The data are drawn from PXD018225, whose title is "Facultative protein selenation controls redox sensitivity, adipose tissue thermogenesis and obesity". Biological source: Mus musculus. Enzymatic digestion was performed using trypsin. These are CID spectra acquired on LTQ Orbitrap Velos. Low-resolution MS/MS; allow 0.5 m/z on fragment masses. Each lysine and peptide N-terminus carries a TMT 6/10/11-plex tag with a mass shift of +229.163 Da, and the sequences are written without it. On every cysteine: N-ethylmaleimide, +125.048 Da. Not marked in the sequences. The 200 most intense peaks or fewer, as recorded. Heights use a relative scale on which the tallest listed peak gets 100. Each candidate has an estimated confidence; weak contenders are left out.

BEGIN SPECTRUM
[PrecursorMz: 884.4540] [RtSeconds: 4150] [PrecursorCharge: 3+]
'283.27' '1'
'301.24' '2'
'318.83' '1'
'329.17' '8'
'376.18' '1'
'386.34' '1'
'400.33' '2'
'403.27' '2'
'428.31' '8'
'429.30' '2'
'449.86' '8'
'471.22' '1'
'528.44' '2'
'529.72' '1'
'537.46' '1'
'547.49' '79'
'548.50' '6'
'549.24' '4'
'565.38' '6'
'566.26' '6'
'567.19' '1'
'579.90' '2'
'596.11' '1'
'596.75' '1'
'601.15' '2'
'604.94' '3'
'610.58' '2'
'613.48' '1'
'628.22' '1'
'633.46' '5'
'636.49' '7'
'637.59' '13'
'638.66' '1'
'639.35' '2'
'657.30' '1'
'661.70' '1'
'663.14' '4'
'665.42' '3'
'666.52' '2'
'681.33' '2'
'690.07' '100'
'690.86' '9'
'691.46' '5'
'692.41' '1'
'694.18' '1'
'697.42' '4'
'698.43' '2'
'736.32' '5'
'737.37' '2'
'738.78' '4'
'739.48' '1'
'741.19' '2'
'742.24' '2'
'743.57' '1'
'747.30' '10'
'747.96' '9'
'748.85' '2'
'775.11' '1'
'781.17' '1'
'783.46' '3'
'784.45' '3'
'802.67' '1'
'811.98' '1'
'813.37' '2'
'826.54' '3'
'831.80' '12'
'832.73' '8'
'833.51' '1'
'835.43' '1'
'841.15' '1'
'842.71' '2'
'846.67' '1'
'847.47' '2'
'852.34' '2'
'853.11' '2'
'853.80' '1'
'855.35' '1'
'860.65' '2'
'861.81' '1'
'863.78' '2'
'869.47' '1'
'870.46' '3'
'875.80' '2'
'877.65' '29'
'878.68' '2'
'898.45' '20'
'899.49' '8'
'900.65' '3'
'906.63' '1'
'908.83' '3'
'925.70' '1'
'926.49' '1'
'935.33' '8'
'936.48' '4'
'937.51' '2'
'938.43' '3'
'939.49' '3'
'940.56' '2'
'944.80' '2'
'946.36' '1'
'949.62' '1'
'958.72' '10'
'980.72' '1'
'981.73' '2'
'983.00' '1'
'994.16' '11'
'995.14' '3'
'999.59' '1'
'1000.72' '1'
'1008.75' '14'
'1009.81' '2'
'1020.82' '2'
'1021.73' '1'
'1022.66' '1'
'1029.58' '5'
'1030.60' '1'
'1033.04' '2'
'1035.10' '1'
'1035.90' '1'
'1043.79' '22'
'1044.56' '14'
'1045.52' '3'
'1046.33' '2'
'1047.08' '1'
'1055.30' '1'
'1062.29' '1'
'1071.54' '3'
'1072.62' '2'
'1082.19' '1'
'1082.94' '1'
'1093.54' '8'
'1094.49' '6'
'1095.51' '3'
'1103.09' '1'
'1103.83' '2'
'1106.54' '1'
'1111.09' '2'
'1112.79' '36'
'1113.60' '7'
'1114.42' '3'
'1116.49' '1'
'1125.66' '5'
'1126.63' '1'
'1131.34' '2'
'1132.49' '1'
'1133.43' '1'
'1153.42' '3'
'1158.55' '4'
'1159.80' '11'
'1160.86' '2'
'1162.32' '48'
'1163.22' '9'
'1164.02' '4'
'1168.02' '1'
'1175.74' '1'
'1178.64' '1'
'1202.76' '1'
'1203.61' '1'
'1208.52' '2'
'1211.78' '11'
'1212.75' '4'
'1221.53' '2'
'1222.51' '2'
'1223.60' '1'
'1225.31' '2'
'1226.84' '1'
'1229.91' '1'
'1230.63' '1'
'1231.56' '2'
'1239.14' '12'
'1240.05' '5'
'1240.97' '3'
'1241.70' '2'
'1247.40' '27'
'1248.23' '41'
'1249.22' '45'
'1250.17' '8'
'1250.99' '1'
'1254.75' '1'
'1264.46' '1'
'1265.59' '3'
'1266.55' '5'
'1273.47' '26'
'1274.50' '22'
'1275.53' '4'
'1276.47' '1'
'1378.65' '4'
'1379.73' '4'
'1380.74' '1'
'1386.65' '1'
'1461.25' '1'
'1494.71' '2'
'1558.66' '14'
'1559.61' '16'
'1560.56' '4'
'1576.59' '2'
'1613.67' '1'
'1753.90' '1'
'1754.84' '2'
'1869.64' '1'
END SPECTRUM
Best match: VVHAFDMEDLGDKAVYCR (near certain)
Mods: only the fixed ones
Monoisotopic mass: 2650.3289 Da
Error: +4.2 ppm
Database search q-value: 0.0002
From protein: CDGSH iron-sulfur domain-containing protein 1 (Cisd1, Q91WS0)
Protein's organism: Mus musculus
Precursor neutral mass: 2650.340 Da
Peak assignments: 665.42 y4 | 736.32 y5 | 1093.54 y6 | 547.49 y6++ | 604.94 y7++ | 1265.59 y8 | 1378.65 y9 | 690.07 y9++ | 747.30 y10++ | 877.65 y12++ | 1008.75 y14++ | 1112.79 y16++ | 1162.32 y17++ | 329.17 b1 | 428.31 b2 | 565.38 b3 | 636.49 b4 | 783.46 b5 | 898.45 b6 | 449.86 b6++ | 1029.58 b7 | 1158.55 b8 | 1273.47 b9 | 637.59 b9++ | 1558.66 b12 | 958.72 b13++ | 994.16 b14++ | 1239.14 b17++ | 549.24 y3-NH3 | 301.24 a1 | 400.33 a2 | 1043.79 b15++ or y15++ | 429.30 b2 13C | 666.52 y4 13C | 737.37 y5 13C | 899.49 b6 13C | 1030.60 b7 13C | 1094.49 y6 13C | 1274.50 b9 13C | 1379.73 y9 13C | 1559.61 b12 13C